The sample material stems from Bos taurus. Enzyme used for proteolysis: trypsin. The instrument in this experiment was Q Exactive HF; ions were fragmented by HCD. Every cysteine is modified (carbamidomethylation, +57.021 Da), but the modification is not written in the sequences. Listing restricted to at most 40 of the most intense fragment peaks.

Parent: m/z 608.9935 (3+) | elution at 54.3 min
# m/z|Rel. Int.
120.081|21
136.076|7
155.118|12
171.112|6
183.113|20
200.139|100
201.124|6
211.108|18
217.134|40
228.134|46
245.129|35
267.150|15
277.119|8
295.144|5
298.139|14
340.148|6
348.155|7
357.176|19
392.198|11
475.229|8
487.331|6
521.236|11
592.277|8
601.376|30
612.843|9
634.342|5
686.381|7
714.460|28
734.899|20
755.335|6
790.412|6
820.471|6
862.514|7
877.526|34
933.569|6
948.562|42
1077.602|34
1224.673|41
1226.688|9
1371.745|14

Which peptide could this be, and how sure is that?
NLEPFFEAYINALRK (99%)

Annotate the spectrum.
a2+ = 200.14, b2+ = 228.13, y8+ = 948.56, y10+ = 1224.67, int PF-CO = 217.13, int PF = 245.13, y7+ = 877.53, y9+ = 1077.60, y5+ = 601.38, y6+ = 714.46, F immonium = 120.08, y12++ = 734.90, b3+ = 357.18, b2-NH3+ = 211.11, int FF-CO = 267.15, y11+ = 1371.75, int EPFF = 521.24, int PFF = 392.20, y10++ = 612.84, int PFFEA = 592.28, int FE = 277.12, int FEA = 348.16, y11++ = 686.38, Y immonium = 136.08, y4+ = 487.33, y13-H2O++ = 790.41, int PFFEAY = 755.34, b3-NH3+ = 340.15, int FF = 295.14

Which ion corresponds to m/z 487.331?
m/z 487.331, ion y4+, the last 4 residues (ALRK), charge 1+.